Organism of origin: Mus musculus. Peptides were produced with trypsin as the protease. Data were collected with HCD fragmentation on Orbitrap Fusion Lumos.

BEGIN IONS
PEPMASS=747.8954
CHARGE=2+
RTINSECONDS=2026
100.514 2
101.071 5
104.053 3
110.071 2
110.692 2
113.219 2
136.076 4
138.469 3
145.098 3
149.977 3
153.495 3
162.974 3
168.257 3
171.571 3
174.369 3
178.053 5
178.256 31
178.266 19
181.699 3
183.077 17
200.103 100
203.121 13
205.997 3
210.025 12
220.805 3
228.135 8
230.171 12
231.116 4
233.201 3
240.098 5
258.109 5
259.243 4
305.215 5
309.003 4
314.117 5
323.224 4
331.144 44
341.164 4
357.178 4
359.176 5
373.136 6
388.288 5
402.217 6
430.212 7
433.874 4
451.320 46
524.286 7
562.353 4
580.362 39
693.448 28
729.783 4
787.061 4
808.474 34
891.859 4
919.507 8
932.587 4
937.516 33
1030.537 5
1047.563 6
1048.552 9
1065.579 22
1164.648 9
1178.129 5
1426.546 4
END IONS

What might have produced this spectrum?
AQMVQEDLEK(+304.21) (prob. 99%)

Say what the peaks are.
200.103 is b2 | 451.320 is y1 | 331.144 is b3 | 580.362 is y2 | 808.474 is y4 | 937.516 is y5 | 693.448 is y3 | 1065.579 is y6 | 183.077 is b2-NH3 | 203.121 is int. MV-CO | 1048.552 is y6-NH3 | 1164.648 is y7 | 919.507 is y5-H2O | 228.135 is int. VQ | 524.286 is y6-H2O 2+ | 430.212 is b4 | 1047.563 is y6-H2O | 402.217 is a4 | 373.136 is int. QED | 305.215 is whole tag | 359.176 is int. QMV | 101.071 is immonium Q | 258.109 is int. QE | 314.117 is b3-NH3 | 240.098 is int. QE-H2O | 357.178 is int. VQE | 562.353 is y2-H2O | 231.116 is int. MV | 104.053 is immonium M

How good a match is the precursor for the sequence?
The calculated m/z is 747.8933, so the error is +2.8 ppm.

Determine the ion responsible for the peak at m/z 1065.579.
m/z 1065.579 is y6: the last 6 residues (QEDLEK), charge 1+.

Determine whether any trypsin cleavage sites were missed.
Zero missed sites.